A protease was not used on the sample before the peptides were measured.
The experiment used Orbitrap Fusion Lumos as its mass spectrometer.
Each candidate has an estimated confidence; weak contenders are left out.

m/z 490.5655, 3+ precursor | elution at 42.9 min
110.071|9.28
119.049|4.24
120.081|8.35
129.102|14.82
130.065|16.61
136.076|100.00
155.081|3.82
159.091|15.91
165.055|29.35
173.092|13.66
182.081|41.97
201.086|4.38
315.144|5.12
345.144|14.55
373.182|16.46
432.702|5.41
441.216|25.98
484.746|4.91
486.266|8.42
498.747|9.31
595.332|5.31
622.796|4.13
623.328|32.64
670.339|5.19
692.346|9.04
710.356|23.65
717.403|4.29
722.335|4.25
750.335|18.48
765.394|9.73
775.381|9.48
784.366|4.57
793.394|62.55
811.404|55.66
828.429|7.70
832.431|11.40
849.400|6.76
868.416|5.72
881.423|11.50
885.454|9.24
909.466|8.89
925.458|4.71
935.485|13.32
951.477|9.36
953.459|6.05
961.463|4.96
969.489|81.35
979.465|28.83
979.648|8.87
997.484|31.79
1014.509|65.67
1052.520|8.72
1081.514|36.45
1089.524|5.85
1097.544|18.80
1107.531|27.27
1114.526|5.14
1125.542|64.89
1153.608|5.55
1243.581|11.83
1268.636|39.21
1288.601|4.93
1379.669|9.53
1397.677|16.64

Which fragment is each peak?
182.08 [y1 +Y], 345.14 [y2 +Y], 373.18 [b3 +RTD], 486.27 [b4 +L], 623.33 [b5 +H], 710.36 [b6 +S], 811.40 [b7 +T], 997.48 [b8 +W], 1125.54 [b9 +Q], 1288.60 [b10 +Y], 692.35 [b6-H2O], 793.39 [b7-H2O], 979.47 [b8-H2O], 1107.53 [b9-H2O], 595.33 [a5], 969.49 [a8], 1097.54 [a9], 315.14 [int(WQ)], 110.07 [Imm-H], 136.08 [Imm-Y], 159.09 [Imm-W]

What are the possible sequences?
#1 RTDLHSTWQYY (confident, 99%)

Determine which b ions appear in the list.
b3, b4, b5, b6, b7, b8, b9 and b10.

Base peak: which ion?
m/z 136.076 = Imm-Y; the immonium ion of tyrosine.

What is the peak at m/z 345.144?
m/z: 345.144 | Ion: y2 | Description: the last 2 residues (YY), charge 1+